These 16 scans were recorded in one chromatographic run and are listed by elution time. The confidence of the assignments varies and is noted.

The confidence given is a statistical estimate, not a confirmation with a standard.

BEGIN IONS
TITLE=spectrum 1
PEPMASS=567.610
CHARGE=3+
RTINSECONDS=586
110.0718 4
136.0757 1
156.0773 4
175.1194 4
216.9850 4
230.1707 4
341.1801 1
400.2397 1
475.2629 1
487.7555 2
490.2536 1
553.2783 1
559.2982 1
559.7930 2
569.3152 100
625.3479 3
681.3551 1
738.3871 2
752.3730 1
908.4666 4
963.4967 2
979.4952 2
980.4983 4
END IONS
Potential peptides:
- [TMT6plex]-GQHEVHGMPSANAH: likely
Assignments:
110.0718 immonium H
156.0773 y1
230.1707 tag ion
341.1801 b4^2+
487.7555 b7^2+
553.2783 b8^2+
681.3551 b4

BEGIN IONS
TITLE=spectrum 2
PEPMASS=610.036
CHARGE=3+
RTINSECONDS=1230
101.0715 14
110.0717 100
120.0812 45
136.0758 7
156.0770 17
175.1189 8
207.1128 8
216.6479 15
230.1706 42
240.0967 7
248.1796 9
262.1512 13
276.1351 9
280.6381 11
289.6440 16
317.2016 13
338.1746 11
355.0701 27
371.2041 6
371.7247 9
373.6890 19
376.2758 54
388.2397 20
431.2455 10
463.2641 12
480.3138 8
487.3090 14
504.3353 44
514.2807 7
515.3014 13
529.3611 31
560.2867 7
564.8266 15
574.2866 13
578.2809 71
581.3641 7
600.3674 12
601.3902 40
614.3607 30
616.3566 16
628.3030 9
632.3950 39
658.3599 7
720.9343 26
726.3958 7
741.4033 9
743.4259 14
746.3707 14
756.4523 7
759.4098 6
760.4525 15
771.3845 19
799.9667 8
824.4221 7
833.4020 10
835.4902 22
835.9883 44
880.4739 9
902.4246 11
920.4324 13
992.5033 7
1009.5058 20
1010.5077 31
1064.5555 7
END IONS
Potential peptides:
- [TMT6plex]-SAPGGGN[Deamidated]K[TMT6plex]VPQK[TMT6plex]: confident
Protein: Nucleophosmin (Npm1, P13084)
Assignments:
101.0715 immonium Q
230.1706 tag ion
317.2016 b1
376.2758 y1
388.2397 b2
487.3090 y2-NH3
504.3353 y2
529.3611 y5^2+
564.8266 b8^2+
601.3902 y3
614.3607 b9^2+
720.9343 y10^2+
756.4523 y11^2+
771.3845 b7

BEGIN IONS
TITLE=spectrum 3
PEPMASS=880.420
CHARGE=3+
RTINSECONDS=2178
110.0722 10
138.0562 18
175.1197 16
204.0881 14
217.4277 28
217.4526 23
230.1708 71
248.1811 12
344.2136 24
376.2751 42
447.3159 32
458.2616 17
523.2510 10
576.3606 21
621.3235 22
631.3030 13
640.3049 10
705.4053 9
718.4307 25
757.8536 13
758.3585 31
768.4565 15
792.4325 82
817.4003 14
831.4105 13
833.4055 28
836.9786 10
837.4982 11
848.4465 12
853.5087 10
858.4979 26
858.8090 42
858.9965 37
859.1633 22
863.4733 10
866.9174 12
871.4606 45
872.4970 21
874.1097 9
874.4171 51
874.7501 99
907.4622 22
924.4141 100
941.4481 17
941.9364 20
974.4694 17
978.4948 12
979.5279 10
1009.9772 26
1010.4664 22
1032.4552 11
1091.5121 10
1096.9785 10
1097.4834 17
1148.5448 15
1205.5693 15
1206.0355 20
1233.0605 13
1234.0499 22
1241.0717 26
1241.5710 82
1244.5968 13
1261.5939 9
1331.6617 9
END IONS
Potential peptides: no confident match

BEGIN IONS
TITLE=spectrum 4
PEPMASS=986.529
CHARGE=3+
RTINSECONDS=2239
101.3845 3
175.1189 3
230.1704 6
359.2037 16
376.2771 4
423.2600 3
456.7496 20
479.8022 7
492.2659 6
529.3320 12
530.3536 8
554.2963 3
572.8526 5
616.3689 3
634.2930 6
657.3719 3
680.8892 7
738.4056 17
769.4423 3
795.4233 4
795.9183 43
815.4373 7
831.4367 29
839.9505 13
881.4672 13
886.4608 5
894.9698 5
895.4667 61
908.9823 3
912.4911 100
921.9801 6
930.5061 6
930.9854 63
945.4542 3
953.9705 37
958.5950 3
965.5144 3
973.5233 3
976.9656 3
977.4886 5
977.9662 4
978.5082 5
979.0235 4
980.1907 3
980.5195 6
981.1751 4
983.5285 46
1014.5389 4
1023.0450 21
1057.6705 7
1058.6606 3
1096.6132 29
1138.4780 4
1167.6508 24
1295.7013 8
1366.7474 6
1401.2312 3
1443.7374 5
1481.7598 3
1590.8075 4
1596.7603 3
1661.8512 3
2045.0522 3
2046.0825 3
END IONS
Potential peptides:
- [TMT6plex]-K[TMT6plex]EELVSSEDDAQALAPGTQGLPSR at M+1: confident
Protein: E3 ubiquitin-protein ligase BRE1B (Rnf40, Q8CJB9)
Assignments:
175.1189 y1
230.1704 tag ion
359.2037 y3
423.2600 b3^2+
456.7496 y9^2+
479.8022 b4^2+
492.2659 y10^2+
529.3320 b5^2+
554.2963 internal PGTQGL
572.8526 b6^2+
616.3689 b7^2+
657.3719 y6
680.8892 b8^2+
738.4056 b9^2+
795.9183 b10^2+
815.4373 y8
831.4367 b11^2+
886.4608 b12-H2O^2+
895.4667 b12^2+
912.4911 y9
921.9801 b13-H2O^2+
930.9854 b13^2+
958.5950 b4
965.5144 y10-H2O
978.5082 b14-H2O^2+
979.0235 b14-NH3^2+
980.1907 parent-H2O^3+
980.5195 parent-NH3^3+
983.5285 y10
1014.5389 b15-NH3^2+
1023.0450 b15^2+
1057.6705 b5
1096.6132 y11
1167.6508 y12
1295.7013 y13
1366.7474 y14
1481.7598 y15
1661.8512 b11

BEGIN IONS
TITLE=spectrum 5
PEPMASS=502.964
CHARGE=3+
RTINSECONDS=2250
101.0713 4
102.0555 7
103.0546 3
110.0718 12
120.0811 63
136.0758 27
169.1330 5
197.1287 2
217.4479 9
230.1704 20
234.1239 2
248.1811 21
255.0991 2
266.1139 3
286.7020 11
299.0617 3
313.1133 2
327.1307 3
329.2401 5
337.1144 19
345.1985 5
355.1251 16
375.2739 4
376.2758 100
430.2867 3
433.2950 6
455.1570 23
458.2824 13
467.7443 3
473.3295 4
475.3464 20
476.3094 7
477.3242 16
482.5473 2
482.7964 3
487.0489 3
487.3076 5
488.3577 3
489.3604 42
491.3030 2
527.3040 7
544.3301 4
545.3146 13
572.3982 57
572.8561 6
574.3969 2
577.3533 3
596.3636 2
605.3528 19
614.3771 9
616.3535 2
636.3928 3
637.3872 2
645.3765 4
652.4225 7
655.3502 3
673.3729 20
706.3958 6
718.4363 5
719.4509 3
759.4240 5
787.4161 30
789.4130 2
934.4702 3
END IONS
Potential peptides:
- [TMT6plex]-DISQNFPVK[TMT6plex] at M+1: confident
Protein: UDP-glucose glycoprotein glucosyltransferase 2 (ENSRNOG00000063112, A0A8I6AAP2)
Assignments:
101.0713 immonium Q
120.0811 immonium F
169.1330 internal PV-CO
197.1287 internal PV
230.1704 tag ion
286.7020 y3^2+
345.1985 b1
376.2758 y1
430.2867 a2
458.2824 b2
475.3464 y2
527.3040 b3-H2O
545.3146 b3
572.3982 y3
645.3765 a4
673.3729 b4
759.4240 a5
787.4161 b5

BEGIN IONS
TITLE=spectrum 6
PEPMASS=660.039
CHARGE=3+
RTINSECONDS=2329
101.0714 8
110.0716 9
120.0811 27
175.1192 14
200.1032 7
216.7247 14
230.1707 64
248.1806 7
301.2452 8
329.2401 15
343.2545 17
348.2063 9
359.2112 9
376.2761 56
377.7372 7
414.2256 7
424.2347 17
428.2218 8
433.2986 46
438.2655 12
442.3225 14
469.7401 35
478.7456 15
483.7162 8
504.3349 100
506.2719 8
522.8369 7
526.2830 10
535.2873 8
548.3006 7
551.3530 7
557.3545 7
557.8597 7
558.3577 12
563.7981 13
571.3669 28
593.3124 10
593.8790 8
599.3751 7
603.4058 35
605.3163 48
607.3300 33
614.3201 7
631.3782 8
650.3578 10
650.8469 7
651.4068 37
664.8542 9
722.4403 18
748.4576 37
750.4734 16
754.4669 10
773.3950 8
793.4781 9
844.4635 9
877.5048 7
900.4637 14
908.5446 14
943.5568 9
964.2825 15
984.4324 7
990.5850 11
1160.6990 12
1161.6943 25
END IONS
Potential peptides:
- [TMT6plex]-AHLGSC[Carbamidomethyl]TLGTFVAGK[TMT6plex] at M+1: confident
Protein: Zinc finger protein 512 (Zfp512, A0A8I6A0X6)
Assignments:
110.0716 immonium H
120.0811 immonium F
230.1707 tag ion
348.2063 b5^2+
376.2761 y1
428.2218 b6^2+
433.2986 y2
438.2655 b2
469.7401 b7-H2O^2+
478.7456 b7^2+
504.3349 y3
526.2830 b8-H2O^2+
535.2873 b8^2+
551.3530 b3
563.7981 b9^2+
603.4058 y4
605.3163 b10-H2O^2+
614.3201 b10^2+
750.4734 y5
908.5446 y7

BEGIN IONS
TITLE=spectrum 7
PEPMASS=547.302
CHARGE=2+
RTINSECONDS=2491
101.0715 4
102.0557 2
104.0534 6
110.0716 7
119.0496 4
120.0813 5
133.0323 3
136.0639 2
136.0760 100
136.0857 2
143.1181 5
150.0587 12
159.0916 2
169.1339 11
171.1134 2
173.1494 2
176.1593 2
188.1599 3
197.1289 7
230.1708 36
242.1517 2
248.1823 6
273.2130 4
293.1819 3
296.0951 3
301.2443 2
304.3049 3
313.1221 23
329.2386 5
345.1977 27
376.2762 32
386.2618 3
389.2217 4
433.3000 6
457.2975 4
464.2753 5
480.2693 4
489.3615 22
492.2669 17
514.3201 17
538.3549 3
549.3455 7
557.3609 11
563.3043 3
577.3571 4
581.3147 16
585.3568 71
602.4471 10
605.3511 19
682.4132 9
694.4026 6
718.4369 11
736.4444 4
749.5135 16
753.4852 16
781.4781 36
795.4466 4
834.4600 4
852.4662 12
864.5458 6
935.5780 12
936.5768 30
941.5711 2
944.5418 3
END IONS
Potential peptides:
- [TMT6plex]-VGAGAPVYM: confident
Assignments:
104.0534 immonium M
136.0760 immonium Y
150.0587 y1
169.1339 internal PV-CO
197.1289 internal PV
230.1708 tag ion
301.2443 a1
313.1221 y2
329.2386 b1
386.2618 b2
457.2975 b3
514.3201 b4
557.3609 a5
585.3568 b5
682.4132 b6
753.4852 a7
781.4781 b7
944.5418 b8

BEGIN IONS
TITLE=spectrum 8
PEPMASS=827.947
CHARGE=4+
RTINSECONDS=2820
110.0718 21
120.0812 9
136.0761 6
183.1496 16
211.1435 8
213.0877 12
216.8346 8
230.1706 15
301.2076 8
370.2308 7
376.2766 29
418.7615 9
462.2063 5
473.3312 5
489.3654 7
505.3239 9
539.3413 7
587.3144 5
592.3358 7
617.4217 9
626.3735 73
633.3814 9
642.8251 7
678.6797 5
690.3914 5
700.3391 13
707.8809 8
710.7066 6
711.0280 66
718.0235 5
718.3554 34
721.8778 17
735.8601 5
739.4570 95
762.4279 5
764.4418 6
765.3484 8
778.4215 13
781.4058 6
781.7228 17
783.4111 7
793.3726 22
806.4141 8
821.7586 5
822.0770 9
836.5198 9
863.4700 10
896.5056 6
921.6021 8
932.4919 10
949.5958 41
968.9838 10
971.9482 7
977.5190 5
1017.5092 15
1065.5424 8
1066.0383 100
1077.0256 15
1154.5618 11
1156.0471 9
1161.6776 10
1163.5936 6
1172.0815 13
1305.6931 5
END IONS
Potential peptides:
- [TMT6plex]-APLDIPIP[Oxidation]DPPPK[TMT6plex]DDEMETEQEK[TMT6plex] at M+1: possible
- [TMT6plex]-APLDIPIPDP[Oxidation]PPK[TMT6plex]DDEMETEQEK[TMT6plex] at M+1: unlikely
Assignments, assuming the first:
183.1496 internal PL-CO
211.1435 internal PL
213.0877 internal DP
230.1706 tag ion
301.2076 b1
376.2766 y1
505.3239 y2
626.3735 b4
633.3814 y3
678.6797 y13^3+
711.0280 y14^3+
739.4570 b5
762.4279 y4
836.5198 b6
863.4700 y5
921.6021 a7
949.5958 b7
968.9838 y12^2+
1017.5092 y13^2+
1066.0383 y14^2+

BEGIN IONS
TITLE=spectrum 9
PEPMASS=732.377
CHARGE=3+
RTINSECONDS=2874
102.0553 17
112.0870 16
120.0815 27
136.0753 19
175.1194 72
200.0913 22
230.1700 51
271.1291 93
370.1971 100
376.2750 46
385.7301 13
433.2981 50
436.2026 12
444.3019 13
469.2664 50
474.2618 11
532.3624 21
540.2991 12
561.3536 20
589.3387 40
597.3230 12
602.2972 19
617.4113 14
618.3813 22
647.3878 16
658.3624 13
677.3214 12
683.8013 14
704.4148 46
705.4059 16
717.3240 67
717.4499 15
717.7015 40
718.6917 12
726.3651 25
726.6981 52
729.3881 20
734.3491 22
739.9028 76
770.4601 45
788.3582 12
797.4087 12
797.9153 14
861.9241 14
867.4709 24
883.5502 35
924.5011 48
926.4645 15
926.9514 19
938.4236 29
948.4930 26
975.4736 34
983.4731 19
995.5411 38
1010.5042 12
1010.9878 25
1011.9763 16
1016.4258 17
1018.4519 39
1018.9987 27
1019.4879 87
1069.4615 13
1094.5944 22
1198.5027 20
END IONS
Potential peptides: none found

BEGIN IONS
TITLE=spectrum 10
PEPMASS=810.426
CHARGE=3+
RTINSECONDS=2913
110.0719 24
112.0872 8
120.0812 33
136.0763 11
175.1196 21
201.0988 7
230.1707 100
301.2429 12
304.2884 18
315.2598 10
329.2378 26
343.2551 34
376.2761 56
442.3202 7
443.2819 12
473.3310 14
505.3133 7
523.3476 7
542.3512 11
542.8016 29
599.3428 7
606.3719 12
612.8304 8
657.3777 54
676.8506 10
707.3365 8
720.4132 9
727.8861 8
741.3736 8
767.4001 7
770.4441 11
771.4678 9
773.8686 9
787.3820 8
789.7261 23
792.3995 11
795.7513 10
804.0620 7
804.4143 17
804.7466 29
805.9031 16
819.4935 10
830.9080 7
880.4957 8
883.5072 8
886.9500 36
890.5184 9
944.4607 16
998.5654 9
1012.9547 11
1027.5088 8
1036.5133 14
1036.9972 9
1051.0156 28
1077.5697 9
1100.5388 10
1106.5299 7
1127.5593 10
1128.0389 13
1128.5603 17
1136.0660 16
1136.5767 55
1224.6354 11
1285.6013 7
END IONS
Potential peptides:
- [TMT6plex]-VNVDIINFGEEEVNTEK[TMT6plex] with a sodium ion in place of a proton (+21.982 Da); the site is not settled: probable
Protein: 26S proteasome non-ATPase regulatory subunit 4 (Psmd4, A6K2U1)
Assignments:
120.0812 immonium F
230.1707 tag ion
301.2429 a1
329.2378 b1
376.2761 y1
443.2819 b2
505.3133 y2
542.3512 b3
606.3719 y3
657.3777 b4
720.4132 y4
773.8686 y11^2+
804.4143 parent-H2O^3+
804.7466 parent-NH3^3+
819.4935 y5
886.9500 y13^2+
944.4607 y14^2+
1051.0156 y16^2+
1077.5697 y7
1285.6013 y9

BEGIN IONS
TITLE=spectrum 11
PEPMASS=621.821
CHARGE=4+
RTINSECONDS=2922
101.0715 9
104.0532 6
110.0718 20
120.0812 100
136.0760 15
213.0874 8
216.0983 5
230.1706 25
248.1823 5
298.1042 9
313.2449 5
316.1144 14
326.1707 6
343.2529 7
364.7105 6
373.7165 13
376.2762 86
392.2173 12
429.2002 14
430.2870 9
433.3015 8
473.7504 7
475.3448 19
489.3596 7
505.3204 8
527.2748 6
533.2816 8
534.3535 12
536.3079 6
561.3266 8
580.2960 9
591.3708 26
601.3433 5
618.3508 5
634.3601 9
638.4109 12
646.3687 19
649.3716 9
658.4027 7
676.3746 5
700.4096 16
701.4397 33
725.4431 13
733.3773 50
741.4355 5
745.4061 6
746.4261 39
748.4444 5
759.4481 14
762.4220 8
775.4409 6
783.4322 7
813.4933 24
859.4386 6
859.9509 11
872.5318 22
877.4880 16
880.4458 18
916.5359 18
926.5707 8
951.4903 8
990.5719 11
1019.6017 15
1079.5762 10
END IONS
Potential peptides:
- [TMT6plex]-TVMGDFAQFVDK[TMT6plex]C[Trioxidation]C[Carbamidomethyl]K[TMT6plex]: probable
Protein: Albumin (Alb, P02770)
Assignments:
101.0715 immonium Q
104.0532 immonium M
120.0812 immonium F
230.1706 tag ion
376.2762 y1
430.2870 b2
536.3079 y2
561.3266 b3
580.2960 y5^2+
618.3508 b4
733.3773 b5
880.4458 b6
951.4903 b7

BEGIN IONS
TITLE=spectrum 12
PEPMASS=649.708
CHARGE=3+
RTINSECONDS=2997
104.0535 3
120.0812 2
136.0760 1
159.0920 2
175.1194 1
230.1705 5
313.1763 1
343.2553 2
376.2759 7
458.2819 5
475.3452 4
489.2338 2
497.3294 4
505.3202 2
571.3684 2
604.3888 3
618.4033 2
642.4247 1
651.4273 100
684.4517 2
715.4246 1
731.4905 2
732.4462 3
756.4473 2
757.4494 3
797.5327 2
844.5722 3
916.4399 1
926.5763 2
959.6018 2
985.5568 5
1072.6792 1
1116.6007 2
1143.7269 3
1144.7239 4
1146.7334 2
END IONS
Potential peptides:
- [TMT6plex]-PGLPYLDMVQEVK[TMT6plex]: confident
Protein: Delta-aminolevulinic acid dehydratase (Alad, P06214)
Assignments:
104.0535 immonium M
136.0760 immonium Y
230.1705 tag ion
376.2759 y1
475.3452 y2
497.3294 b3
604.3888 y3
715.4246 y4-NH3
732.4462 y4
757.4494 b5
985.5568 b7
1116.6007 b8

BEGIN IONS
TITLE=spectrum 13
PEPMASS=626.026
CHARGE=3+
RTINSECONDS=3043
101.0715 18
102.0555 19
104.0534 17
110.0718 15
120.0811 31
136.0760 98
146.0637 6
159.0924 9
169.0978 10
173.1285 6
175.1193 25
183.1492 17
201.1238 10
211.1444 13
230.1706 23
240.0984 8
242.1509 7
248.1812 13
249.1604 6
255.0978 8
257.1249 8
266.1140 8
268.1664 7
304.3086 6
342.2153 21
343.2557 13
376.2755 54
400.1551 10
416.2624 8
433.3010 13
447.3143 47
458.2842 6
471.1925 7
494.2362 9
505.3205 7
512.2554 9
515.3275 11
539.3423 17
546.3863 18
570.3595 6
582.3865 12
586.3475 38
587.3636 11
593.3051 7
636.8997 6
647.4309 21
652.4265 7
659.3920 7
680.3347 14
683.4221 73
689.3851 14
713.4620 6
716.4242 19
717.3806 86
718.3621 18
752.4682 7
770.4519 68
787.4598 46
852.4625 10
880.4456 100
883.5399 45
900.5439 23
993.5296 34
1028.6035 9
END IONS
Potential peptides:
- [TMT6plex]-IN[Deamidated]AGMYILSPAVLQR: confident
Protein: Mannose-1-phosphate guanylyltransferase catalytic subunit beta (Gmppb, A6I329)
Assignments:
101.0715 immonium Q
104.0534 immonium M
136.0760 immonium Y
169.0978 internal PA
173.1285 internal LS-CO
175.1193 y1
201.1238 internal LS
230.1706 tag ion
242.1509 internal LQ
268.1664 internal PAV
342.2153 y6^2+
343.2557 b1
416.2624 y3
458.2842 b2
515.3275 y4
586.3475 b4
683.4221 y6
689.3851 a5
717.3806 b5
770.4519 y7
880.4456 b6
883.5399 y8
993.5296 b7

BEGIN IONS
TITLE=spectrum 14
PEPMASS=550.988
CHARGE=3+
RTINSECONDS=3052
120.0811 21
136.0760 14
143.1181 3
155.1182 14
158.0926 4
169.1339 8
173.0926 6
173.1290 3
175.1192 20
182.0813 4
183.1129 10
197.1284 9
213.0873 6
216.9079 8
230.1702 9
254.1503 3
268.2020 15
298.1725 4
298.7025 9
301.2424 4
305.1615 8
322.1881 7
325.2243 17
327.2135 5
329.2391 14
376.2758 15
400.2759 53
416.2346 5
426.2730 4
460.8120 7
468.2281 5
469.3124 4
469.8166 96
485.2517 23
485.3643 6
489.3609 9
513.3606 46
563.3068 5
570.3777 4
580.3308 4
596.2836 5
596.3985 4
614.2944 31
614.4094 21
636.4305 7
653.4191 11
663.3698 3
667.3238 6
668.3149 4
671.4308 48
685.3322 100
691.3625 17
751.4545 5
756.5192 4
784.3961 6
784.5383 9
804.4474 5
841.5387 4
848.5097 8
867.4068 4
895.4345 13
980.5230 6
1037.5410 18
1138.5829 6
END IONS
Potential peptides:
- [TMT6plex]-VALTGLT[Dehydrated]VAEYFR: probable
Assignments:
120.0811 immonium F
136.0760 immonium Y
155.1182 internal T[Dehydrated]V-CO
158.0926 y1-NH3
169.1339 internal LT[Dehydrated]-CO
175.1192 y1
183.1129 internal T[Dehydrated]V
197.1284 internal LT[Dehydrated]
230.1702 tag ion
254.1503 internal GLT[Dehydrated]
301.2424 a1
305.1615 y2-NH3
322.1881 y2
329.2391 b1
400.2759 b2
468.2281 y3-NH3
485.2517 y3
485.3643 a3
513.3606 b3
596.2836 y4-H2O
596.3985 b4-H2O
614.2944 y4
614.4094 b4
653.4191 b5-H2O
667.3238 y5-H2O
671.4308 b5
685.3322 y5
784.3961 y6
980.5230 y8
1037.5410 y9
1138.5829 y10

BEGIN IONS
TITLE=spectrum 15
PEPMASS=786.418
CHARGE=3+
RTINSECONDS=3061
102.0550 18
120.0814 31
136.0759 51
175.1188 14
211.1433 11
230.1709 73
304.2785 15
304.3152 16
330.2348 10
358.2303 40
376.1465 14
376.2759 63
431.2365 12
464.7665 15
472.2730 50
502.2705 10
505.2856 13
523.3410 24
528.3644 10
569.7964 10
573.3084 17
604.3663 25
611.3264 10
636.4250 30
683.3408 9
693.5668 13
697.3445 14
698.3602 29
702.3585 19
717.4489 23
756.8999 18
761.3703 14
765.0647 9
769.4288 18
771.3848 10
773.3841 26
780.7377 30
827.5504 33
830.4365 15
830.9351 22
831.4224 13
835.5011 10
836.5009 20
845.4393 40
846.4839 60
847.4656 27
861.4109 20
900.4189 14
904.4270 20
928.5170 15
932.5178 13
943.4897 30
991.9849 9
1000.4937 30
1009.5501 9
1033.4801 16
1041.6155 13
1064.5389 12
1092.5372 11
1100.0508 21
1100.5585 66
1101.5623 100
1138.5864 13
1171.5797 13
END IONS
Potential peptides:
- [TMT6plex]-QNPEFPWSGVQAEIFK[TMT6plex] with a sodium ion in place of a proton (+21.982 Da); the site is not settled: possible
Assignments:
102.0550 immonium E
120.0814 immonium F
230.1709 tag ion
330.2348 a1
358.2303 b1
376.2759 y1
472.2730 b2
523.3410 y2
636.4250 y3
698.3602 b4
756.8999 y11^2+
769.4288 y4-H2O
780.7377 parent-NH3^3+
830.4365 y12^2+
830.9351 y12^2+ isotope
845.4393 b5
943.4897 y14^2+
991.9849 y15-NH3^2+
1000.4937 y15^2+

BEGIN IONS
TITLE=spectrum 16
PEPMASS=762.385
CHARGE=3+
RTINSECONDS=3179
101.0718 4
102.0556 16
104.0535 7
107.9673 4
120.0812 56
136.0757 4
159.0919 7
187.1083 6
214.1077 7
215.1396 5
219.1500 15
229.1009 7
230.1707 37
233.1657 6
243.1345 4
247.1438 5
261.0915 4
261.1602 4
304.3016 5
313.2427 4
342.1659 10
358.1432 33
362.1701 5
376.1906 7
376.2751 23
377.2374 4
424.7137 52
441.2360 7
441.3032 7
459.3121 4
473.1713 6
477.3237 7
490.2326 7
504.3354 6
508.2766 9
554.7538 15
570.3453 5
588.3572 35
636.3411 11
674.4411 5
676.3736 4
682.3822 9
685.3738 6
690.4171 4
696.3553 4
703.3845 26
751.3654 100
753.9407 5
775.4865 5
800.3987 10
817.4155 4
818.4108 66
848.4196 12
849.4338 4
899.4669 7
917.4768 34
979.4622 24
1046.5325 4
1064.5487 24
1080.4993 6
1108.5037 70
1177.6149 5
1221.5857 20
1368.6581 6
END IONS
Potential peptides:
- [TMT6plex]-FMQDPMEIFVDDET[Dehydrated]K[TMT6plex]: possible
- [TMT6plex]-FMQDPMEIFVDDE[Dehydrated]TK[TMT6plex]: possible
Protein: Spliceosome RNA helicase Ddx39b (Ddx39b, Q63413)
Assignments, assuming the first:
101.0718 immonium Q
102.0556 immonium E
104.0535 immonium M
120.0812 immonium F
215.1396 internal EI-CO
219.1500 internal FV-CO
229.1009 internal PM
230.1707 tag ion
233.1657 internal IF-CO
243.1345 internal EI
247.1438 internal FV
261.0915 internal ME
261.1602 internal IF
358.1432 internal PME
362.1701 internal FVD
376.2751 y1
377.2374 b1
441.3032 y2-H2O
459.3121 y2
473.1713 internal DPME
508.2766 b2
570.3453 y3-H2O
588.3572 y3
636.3411 b3
685.3738 y4-H2O
703.3845 y4
751.3654 b4
800.3987 y5-H2O
818.4108 y5
848.4196 b5
899.4669 y6-H2O
917.4768 y6
979.4622 b6
1046.5325 y7-H2O
1064.5487 y7
1108.5037 b7
1221.5857 b8
1368.6581 b9

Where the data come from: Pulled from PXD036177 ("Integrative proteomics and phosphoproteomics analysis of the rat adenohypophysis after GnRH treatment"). The sample was obtained from Rattus norvegicus. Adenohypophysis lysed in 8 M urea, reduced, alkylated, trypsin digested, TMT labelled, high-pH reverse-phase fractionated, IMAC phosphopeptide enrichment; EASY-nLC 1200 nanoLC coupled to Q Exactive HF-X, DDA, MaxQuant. Conditions of this sample: material: adenohypophysis; multiplexed conditions: negative control and GnRH (gonadorelin) treated. Protein digestion was performed with trypsin. Fragmented using HCD.